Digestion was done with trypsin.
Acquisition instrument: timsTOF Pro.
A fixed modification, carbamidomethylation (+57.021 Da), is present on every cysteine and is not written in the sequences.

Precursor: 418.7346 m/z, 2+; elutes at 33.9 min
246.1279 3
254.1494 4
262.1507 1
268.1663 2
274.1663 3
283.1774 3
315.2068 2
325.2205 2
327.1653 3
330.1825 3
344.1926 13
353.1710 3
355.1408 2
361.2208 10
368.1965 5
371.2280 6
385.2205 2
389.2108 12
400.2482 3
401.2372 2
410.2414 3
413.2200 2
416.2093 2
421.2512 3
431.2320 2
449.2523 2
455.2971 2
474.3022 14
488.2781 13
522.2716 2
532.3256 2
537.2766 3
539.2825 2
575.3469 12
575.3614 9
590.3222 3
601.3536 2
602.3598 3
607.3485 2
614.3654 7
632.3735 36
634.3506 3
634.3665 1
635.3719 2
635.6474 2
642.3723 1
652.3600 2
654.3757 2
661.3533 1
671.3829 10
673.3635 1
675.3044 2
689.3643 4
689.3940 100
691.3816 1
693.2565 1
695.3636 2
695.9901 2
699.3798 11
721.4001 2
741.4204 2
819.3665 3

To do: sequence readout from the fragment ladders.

For precursor m/z 418.7346 and charge 2+: neutral mass 835.455 Da.

y ladder from the C-terminus, baseline water + proton = 19.018:
y2 262.1507: +243.1329 = possibly D + K, or R + S (order not shown)
y3 361.2208: +99.0701 = V
y4 474.3022: +113.0814 = L/I
y5 575.3469: +101.0447 = T
y6 632.3735: +57.0266 = G
y7 689.3940: +57.0205 = G
MH+ exceeds the last y ion by 147.07, corresponding to F

These singly charged ions give only part of the sequence: FGGTLV<gap 243.1329>. I and L are not distinguished.

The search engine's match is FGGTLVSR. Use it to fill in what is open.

243.1329 Da is SR, whose residues add up to 243.133.
Peptide mass: 835.455 Da (calculated).

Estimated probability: 99%
Fragment ions: 262.15 y2; 361.22 y3; 474.30 y4; 575.35 y5; 632.37 y6; 689.39 y7; 344.19 y3-NH3; 614.37 y6-H2O; 671.38 y7-H2O; 371.23 GTLV internal; 401.24 TLVS internal